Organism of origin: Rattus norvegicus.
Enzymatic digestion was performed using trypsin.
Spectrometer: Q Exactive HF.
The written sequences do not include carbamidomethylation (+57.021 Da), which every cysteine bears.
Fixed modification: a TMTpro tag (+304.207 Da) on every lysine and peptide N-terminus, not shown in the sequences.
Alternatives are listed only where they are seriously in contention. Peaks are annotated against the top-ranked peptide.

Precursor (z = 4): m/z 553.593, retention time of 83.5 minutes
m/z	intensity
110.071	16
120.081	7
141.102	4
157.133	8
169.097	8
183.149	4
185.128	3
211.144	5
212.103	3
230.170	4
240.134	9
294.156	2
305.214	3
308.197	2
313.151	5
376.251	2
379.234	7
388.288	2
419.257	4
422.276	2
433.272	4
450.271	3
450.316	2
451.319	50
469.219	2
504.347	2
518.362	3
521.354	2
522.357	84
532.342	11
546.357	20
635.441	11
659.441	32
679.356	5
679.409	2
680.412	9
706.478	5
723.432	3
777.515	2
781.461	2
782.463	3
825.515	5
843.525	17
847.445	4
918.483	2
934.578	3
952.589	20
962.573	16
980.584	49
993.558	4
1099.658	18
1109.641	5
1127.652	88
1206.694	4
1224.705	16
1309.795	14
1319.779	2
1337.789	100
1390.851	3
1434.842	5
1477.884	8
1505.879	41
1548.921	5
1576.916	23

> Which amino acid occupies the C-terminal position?
K, lysine.

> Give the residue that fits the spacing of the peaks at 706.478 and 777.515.
Spacing 71.037 -> alanine (A), residue mass 71.037.

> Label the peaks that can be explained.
{"451.319": "y1 +K", "522.357": "y2 +A", "635.441": "y3 +I", "706.478": "y4 +A", "777.515": "y5 +A", "376.251": "b1 +A", "433.272": "b2 +G", "546.357": "b3 +I", "659.441": "b4 +L", "843.525": "b6 +PS", "980.584": "b7 +H", "1127.652": "b8 +F", "1224.705": "b9 +P", "1337.789": "b10 +L", "1434.842": "b11 +P", "1505.879": "b12 +A", "1576.916": "b13 +A", "504.347": "y2-H2O", "825.515": "b6-H2O", "962.573": "b7-H2O", "1109.641": "b8-H2O", "1206.694": "b9-H2O", "1319.779": "b10-H2O", "518.362": "a3", "952.589": "a7", "1099.658": "a8", "1309.795": "a10", "1477.884": "a12", "1548.921": "a13", "141.102": "PA-CO internal", "157.133": "AI-CO internal", "169.097": "PA internal", "183.149": "LP-CO internal", "185.128": "AI internal", "211.144": "LP internal", "240.134": "PAA internal", "308.197": "PLP internal", "379.234": "PLPA internal", "450.271": "PLPAA internal", "469.219": "PSHF internal", "679.356": "PSHFPL internal", "110.071": "immonium H", "120.081": "immonium F", "305.214": "intact tag"}

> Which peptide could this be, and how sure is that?
AGILPSHFPLPAAIAK - near certain

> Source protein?
Ankyrin 2 (Ank2, F1M5N3), residues 2440 to 2455 (other genes whose proteins hold it: 1).